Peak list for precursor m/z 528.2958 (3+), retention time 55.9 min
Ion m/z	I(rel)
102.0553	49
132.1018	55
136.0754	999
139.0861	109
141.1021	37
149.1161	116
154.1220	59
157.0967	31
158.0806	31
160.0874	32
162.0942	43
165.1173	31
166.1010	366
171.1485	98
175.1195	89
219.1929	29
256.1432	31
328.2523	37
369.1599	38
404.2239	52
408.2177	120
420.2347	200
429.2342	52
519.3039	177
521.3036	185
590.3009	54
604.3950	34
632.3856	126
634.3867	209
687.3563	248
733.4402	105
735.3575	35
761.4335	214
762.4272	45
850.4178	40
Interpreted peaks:
imm(Y): 136.0754
y(1): 175.1195
y(3): 404.2239
b(1): 408.2177
b(2): 521.3036
y(4): 590.3009
b(3): 634.3867
y(5): 687.3563
y(6): 850.4178
Peptide: [iTRAQ8plex]-CLIVYPWTQR
Confidence: near certain
Mods: an iTRAQ 8-plex tag on the N-terminus; Chemical formula: C67[13C]7H115N18[15N]O17S; Monoisotopic mass: 1581.8644 Da; Precursor error: +0.7 ppm; Bond coverage: 8 of 9; Organism: Ctenopharyngodon idella; Precursor neutral mass: 1581.866 Da; Order not shown by the fragments: T8-Q9

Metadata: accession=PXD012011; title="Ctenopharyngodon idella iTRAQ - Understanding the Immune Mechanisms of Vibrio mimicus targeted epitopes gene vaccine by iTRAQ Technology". Source species: Ctenopharyngodon idella. Enzyme: trypsin. The measurements were made on Q Exactive.